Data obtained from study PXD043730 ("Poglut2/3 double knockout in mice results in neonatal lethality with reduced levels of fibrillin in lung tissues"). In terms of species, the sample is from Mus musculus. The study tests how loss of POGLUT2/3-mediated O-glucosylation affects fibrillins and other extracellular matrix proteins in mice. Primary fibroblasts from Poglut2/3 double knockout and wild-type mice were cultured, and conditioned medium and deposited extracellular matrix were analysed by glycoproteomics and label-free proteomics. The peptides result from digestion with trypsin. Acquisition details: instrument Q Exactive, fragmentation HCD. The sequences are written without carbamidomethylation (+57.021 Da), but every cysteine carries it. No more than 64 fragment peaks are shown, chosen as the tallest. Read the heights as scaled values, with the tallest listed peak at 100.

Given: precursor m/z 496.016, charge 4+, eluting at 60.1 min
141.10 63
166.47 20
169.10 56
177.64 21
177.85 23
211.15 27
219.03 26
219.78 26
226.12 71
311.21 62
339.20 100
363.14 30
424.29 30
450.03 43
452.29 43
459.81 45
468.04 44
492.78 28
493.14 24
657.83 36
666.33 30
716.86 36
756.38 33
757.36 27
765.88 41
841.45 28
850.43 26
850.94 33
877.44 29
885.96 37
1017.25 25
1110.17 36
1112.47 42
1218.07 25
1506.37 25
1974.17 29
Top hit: LPAGLPTSLLTLYLDNNK with a calcium ion in place of two protons (+37.947 Da); the site is not settled
Estimated probability: 0.40
Fragment assignments:
y11++	666.33
y12++	716.86
y15++	850.43
y16++	885.96
b2+	211.15
b4+	339.20
b5+	452.29
y13-H2O++	756.38
y16-NH3++	877.44
a4+	311.21
a5+	424.29
int. PAG	226.12
y15++ iso1	850.94